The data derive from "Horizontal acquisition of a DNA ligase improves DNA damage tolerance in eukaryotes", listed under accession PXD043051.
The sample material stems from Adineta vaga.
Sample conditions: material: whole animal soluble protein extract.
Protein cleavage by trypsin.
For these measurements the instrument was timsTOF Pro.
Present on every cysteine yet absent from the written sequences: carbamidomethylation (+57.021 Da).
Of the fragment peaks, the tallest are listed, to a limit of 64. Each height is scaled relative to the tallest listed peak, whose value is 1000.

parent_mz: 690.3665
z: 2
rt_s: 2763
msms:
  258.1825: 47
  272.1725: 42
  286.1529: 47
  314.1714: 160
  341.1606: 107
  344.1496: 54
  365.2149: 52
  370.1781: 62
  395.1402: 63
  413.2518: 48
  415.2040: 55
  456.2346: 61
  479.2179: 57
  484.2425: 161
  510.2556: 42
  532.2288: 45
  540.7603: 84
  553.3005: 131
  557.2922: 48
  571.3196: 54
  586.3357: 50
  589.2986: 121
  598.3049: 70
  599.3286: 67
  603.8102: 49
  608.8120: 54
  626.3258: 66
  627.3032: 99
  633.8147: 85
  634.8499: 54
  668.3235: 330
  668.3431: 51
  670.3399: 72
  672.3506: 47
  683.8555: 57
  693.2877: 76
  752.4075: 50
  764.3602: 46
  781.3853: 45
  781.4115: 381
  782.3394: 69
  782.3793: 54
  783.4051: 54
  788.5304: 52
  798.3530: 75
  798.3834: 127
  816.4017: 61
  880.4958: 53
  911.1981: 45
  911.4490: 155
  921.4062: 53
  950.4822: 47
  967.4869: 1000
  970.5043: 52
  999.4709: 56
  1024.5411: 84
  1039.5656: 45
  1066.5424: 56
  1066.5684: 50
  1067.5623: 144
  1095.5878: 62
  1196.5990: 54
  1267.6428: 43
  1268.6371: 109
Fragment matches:
| m/z | ion |
|---|---|
| 258.18 | y2-NH3 |
| 286.15 | int(VW) |
| 314.17 | b3 |
| 484.24 | y7²⁺ |
| 553.30 | y4 |
| 589.30 | y9-H2O²⁺ |
| 598.30 | y9²⁺ |
| 599.33 | b5 |
| 633.81 | y10²⁺ |
| 668.32 | y5 |
| 781.41 | y6 |
| 967.49 | y7 |
| 1066.57 | y8 |
First choice: LAEVWLDDYKK (99%)
Elemental formula: C65H98N14O19; Bonds covered: 7 of 10; Precursor neutral mass: 1378.718 Da; Stretches of unproven order: D8-K11